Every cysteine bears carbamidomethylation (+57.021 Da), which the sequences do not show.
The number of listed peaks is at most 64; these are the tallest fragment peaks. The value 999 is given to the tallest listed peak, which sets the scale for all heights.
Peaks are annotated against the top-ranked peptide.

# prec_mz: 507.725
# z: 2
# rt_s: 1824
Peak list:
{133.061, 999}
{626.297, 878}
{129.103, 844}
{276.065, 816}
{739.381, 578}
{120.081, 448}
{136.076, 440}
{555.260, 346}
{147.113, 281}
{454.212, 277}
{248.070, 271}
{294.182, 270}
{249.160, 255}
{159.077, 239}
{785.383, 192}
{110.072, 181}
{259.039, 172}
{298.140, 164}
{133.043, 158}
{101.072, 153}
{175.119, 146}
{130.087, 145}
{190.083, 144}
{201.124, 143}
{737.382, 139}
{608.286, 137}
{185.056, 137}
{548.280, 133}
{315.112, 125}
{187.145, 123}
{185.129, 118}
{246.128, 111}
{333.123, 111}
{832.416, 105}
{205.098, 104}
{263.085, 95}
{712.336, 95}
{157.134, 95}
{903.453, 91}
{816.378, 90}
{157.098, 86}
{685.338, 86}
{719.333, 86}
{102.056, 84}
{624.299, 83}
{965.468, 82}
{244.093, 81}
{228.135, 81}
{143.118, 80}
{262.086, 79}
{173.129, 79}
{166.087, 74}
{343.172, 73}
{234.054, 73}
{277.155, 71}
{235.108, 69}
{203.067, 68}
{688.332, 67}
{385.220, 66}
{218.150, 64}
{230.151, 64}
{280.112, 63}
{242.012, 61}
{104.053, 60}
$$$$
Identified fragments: 166.09 is y1 +F, 294.18 is y2 +K, 555.26 is y4 +CT, 626.30 is y5 +A, 739.38 is y6 +I, 276.07 is b2 +DC, 277.16 is y2-17, 608.29 is y5-18, 248.07 is a2, 315.11 is int(ACT-18), 333.12 is int(ACT), 120.08 is Imm-F, 133.04 is Imm-C(cam)
Candidates, best first: {"DCIACTKF": 0.98}
Modifications: only the fixed ones
Theoretical neutral mass: 1013.4310 Da
Matched intensity: 35%
Backbone bonds with an ion: 5 of 7
Protein: Integrin beta (LOC116295643, A0A6P8I3A9)
Position in protein: 632-639
Observed mass: 1013.435 Da
Cleavage: one end was not made by the enzyme
Residues the ladder does not order: D1-C2, C5-T6

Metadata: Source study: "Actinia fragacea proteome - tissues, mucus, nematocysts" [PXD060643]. Sample species: Actinia fragacea. Sample conditions: extract: SDT buffer protein extract, trypsin digest. Protease for the digest: trypsin. How were the spectra acquired? On Q Exactive HF, using HCD.